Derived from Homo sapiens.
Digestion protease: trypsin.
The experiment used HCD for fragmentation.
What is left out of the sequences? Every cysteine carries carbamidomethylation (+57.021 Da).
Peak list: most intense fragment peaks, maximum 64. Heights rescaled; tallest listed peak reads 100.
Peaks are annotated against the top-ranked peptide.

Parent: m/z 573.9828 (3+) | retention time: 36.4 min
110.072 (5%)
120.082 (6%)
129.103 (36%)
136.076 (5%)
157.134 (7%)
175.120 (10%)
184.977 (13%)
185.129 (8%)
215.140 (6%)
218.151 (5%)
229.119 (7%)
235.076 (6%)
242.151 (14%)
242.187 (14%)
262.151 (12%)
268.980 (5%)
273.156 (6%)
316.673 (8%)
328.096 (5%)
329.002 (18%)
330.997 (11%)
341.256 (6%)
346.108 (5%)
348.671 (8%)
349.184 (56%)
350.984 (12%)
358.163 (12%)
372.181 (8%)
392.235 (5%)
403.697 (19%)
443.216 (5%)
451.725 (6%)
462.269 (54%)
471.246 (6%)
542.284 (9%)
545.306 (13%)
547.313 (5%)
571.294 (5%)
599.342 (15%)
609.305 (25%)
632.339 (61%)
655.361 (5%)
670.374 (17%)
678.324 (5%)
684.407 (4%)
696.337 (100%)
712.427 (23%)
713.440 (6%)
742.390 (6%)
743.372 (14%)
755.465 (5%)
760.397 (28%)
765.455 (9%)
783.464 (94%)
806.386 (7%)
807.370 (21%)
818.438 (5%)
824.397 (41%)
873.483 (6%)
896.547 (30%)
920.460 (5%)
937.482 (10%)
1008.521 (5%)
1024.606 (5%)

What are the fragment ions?
696.337,y_6
783.464,b_7
632.339,y_6-CH4SO
349.184,y_3
462.269,y_4
824.397,y_7
896.547,b_8
760.397,y_7-CH4SO
609.305,y_5
712.427,b_6
807.370,y_7-NH3
403.697,y_7-H2O^2+
599.342,b_5
242.187,b_2
242.151,int LQ
545.306,y_5-CH4SO
262.151,y_2
358.163,int VEE
175.120,y_1
937.482,y_8
765.455,b_7-H2O
185.129,int LA
348.671,y_6^2+
316.673,y_6-CH4SO^2+
806.386,y_7-H2O
229.119,int VE
157.134,int LA-CO
873.483,y_8-CH4SO
341.256,b_3
471.246,int VEEL
235.076,int SM[Oxidation]
755.465,a_7
443.216,int EELA
1024.606,b_9
1008.521,y_9
392.235,b_7^2+
920.460,y_8-NH3
678.324,y_6-H2O
547.313,b_10-H2O^2+

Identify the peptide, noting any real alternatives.
LKVEELALQSM[Oxidation]ISSR, probability 99%